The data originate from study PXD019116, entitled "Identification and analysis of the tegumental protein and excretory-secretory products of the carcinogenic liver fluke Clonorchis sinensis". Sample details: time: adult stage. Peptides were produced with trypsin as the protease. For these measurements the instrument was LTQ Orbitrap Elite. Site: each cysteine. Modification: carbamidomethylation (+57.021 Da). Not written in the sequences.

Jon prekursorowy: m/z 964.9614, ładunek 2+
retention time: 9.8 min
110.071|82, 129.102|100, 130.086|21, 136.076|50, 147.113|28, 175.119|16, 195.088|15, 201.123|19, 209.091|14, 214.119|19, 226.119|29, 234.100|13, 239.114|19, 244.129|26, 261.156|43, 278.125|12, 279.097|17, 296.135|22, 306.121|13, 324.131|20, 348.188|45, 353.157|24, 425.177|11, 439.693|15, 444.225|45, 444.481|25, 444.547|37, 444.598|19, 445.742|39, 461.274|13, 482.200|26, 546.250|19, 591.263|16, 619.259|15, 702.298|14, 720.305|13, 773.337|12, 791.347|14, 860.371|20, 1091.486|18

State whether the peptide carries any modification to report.
None.

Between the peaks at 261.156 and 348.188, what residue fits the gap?
Observed 87.032, residue mass 87.032, matched to serine (S).

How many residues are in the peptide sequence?
19 residues in total.

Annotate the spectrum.
147.113 y(1) +K
261.156 y(2) +N
348.188 y(3) +S
461.274 y(4) +L
296.135 b(3) +GTH
353.157 b(4) +G
482.200 b(5) +E
619.259 b(6) +H
720.305 b(7) +T
791.347 b(8) +A
439.693 b(9) 2+ +S
1091.486 b(12) +VGG
546.250 b(12) 2+
129.102 y(1)-H2O
130.086 y(1)-NH3
244.129 y(2)-NH3
278.125 b(3)-H2O
702.298 b(7)-H2O
773.337 b(8)-H2O
860.371 b(9)-H2O
591.263 a(6)
195.088 int(HG)
201.123 int(LS)
214.119 int(VGG)
239.114 int(TH)
279.097 int(YD)
306.121 int(HGE-H2O)
324.131 int(HGE)
425.177 int(THGE)
110.071 immonium H
136.076 immonium Y

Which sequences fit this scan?
GTHGEHTASVGGVYDLSNK
Confidence: 99%

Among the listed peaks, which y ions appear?
y1, y2, y3 and y4.

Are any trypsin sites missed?
The peptide contains none.

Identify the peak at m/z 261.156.
The signal at m/z 261.156 is annotated y(2): the last 2 residues (NK), charge 1+.